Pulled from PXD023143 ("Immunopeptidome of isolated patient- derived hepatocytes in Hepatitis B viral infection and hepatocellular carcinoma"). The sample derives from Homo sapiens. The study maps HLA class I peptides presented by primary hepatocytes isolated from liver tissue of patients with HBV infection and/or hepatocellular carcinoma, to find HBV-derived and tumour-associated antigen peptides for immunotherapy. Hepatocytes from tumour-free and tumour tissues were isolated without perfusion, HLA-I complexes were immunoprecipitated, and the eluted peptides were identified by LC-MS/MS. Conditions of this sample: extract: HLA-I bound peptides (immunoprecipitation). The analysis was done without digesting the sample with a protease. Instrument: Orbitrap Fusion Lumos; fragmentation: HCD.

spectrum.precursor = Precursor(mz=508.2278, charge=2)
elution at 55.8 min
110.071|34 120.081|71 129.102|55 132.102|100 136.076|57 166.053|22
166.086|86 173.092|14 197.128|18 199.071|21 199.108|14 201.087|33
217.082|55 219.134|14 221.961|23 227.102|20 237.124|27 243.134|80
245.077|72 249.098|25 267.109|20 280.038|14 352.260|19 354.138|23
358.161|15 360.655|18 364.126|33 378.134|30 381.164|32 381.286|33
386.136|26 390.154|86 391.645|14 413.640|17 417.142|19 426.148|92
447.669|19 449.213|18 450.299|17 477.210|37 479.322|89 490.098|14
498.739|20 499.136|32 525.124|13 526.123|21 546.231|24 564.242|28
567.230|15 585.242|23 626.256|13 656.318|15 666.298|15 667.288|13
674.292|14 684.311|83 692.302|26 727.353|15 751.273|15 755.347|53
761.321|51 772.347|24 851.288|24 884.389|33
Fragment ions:
166.086  y1 +F
237.124  y2 +A
249.098  b2 +(pyro)-QH
364.126  b3 +D
477.210  b4 +L
564.242  b5 +S
692.302  b6 +Q
546.231  b5-H2O
674.292  b6-H2O
761.321  b7-H2O
381.164  b7-H2O++
449.213  a4
110.071  imm H
120.081  imm F
Interpretation: (pyro)-QHDLSQSAF
Conf.: secure, 99%
Other candidates: none in contention
PTMs: cyclisation to pyroglutamate on the N-terminus
Formula: C44H62N12O16
Precursor error: +0.4 ppm
Share of listed intensity explained: 24%
Cleavages seen: 7 of 8
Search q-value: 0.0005
From protein: Bromodomain adjacent to zinc finger domain protein 2A (BAZ2A, Q9UIF9)
Neutral mass: 1014.441 Da
Stretches of unproven order: Q1-H2
Another precursor seems to contribute: EHFNGVAEL, charge 2, m/z 508.25; its peaks: y1 132.102, b2 267.109, b5 585.242, b6 684.311, b7 755.347, b8 884.389